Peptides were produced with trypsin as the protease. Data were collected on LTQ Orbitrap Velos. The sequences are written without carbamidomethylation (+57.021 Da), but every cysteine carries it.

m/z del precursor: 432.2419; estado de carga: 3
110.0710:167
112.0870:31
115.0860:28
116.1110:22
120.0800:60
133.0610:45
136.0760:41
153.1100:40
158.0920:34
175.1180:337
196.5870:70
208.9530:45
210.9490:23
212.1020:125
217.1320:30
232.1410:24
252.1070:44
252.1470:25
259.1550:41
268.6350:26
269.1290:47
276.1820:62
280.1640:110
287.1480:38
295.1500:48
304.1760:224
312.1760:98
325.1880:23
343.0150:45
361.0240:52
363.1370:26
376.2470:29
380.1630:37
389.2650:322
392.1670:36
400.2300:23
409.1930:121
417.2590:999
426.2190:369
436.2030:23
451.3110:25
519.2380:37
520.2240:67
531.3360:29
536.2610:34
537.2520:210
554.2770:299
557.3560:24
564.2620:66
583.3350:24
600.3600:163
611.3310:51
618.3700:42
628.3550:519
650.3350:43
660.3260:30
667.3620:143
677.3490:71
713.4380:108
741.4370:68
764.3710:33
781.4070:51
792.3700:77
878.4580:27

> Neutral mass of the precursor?
Evaluating 3 × (m/z − 1.00728) gives 1293.704 Da.

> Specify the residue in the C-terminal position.
Arginine, R.

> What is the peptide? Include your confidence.
* RFLPNLQNHR - 99%

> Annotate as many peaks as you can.
110.0710 [Imm-H]; 112.0870 [Imm-R-NH3]; 120.0800 [Imm-F]; 158.0920 [y_1-NH3+]; 175.1180 [y_1+]; 212.1020 [internal PN]; 252.1070 [internal NH]; 269.1290 [y_4-NH3++]; 276.1820 [a_2+]; 287.1480 [b_2-NH3+]; 295.1500 [y_2-NH3+]; 304.1760 [b_2+]; 312.1760 [y_2+]; 325.1880 [internal LPN]; 380.1630 [internal QNH]; 389.2650 [a_3+]; 400.2300 [b_3-NH3+]; 409.1930 [y_3-NH3+]; 417.2590 [b_3+]; 426.2190 [y_3+]; 537.2520 [y_4-NH3+]; 554.2770 [y_4+]; 600.3600 [a_5+]; 611.3310 [b_5-NH3+]; 628.3550 [b_5+]; 650.3350 [y_5-NH3+]; 667.3620 [y_5+]; 713.4380 [a_6+]; 741.4370 [b_6+]; 764.3710 [y_6-NH3+]; 781.4070 [y_6+]; 878.4580 [y_7+]